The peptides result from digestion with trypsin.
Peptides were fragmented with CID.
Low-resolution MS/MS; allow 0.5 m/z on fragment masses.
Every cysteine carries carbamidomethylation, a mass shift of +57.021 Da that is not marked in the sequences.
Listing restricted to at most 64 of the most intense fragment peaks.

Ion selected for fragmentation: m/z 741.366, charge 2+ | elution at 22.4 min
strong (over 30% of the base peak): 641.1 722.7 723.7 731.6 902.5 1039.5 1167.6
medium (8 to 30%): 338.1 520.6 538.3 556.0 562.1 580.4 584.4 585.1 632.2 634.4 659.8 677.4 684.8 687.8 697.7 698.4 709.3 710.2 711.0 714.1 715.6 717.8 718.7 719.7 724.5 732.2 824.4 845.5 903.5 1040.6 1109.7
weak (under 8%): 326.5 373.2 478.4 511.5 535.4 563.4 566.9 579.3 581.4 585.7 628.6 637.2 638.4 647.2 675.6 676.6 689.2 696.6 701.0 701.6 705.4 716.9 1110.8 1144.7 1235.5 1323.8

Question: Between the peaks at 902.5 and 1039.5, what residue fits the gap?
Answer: gap=137.0; residue=histidine (H); residue mass=137.1

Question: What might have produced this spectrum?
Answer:
  NSIGAHGGSYSIYR, 0.99

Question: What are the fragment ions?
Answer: y4 at 538.3; y7 at 845.5; y8 at 902.5; y9 at 1039.5; y9²⁺ at 520.6; y10²⁺ at 556.0; y11 at 1167.6; y11²⁺ at 584.4; y12²⁺ at 641.1; b6 at 580.4; b7 at 637.2; b12 at 1144.7; b6-NH3 at 563.4; b8-NH3 at 677.4; prec-H2O²⁺ at 732.2; b6 iso1 at 581.4; y8 iso1 at 903.5; y9 iso1 at 1040.6

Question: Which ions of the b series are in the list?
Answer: b6, b7 and b12.